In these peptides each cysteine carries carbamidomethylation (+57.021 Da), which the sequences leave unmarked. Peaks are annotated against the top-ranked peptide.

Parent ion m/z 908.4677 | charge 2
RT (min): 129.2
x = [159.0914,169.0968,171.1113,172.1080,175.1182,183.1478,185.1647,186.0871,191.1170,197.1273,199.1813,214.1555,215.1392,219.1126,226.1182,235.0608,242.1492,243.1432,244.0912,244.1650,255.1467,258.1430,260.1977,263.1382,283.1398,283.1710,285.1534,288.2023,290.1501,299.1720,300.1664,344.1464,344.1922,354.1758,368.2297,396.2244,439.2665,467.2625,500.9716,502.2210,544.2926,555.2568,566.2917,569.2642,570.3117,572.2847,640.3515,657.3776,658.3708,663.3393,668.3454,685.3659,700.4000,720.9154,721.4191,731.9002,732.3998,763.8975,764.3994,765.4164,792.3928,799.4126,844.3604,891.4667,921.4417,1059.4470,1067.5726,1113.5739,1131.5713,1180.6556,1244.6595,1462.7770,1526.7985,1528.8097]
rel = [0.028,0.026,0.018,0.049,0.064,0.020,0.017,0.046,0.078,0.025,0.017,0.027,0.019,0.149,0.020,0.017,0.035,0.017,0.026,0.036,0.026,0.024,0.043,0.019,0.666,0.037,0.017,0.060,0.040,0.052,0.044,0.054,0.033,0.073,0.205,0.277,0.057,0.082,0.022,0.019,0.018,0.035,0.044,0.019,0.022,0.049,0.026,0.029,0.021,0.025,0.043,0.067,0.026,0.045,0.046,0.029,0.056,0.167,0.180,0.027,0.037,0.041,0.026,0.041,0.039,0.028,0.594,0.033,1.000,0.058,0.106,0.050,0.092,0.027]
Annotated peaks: {"175.12": "y1", "288.20": "y2", "663.34": "y5", "792.39": "y6", "921.44": "y7", "1131.57": "y9", "566.29": "y9++", "1244.66": "y10", "1526.80": "y13", "763.90": "y13++", "799.41": "y14++", "219.11": "b2", "290.15": "b3", "572.28": "b6", "685.37": "b7", "1067.57": "y9-CH4SO", "1113.57": "y9-H2O", "1180.66": "y10-CH4SO", "731.90": "y13-CH4SO++", "555.26": "b6-NH3", "668.35": "b7-NH3", "764.40": "b8-H2O", "191.12": "a2", "169.10": "internal-AP", "186.09": "internal-GQ", "214.16": "internal-QI-CO", "226.12": "internal-APG", "242.15": "internal-QI", "283.14": "internal-PGQ", "299.17": "internal-GQI", "354.18": "internal-APGQ", "396.22": "internal-PGQI"}
Plausible peptides:
  AFAPGQIPLEEM[+15.9949]VELR (high)
Modifications: oxidation on M12
Formula: C81H130N20O25S
Theoretical neutral mass: 1814.9237 Da
Precursor error: -1.6 ppm
Share of listed intensity explained: 74%
Bond coverage: 9 of 15
Order taken from the database: A1-F2, P4-Q6, P8-L9, M12-E14

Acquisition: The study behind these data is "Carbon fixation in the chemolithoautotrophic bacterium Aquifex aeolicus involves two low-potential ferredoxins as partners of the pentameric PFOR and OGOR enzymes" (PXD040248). Organism of origin: Aquifex aeolicus. Recorded for this sample: strain: VF5; material: cells; medium: SME mineral medium with thiosulfate under H2/CO2; time: late exponential phase; extract: total protein extract (5% SDS), S-Trap digestion. Proteolytic enzyme: trypsin. The fragmentation method was HCD, and the measurements were made on Q Exactive.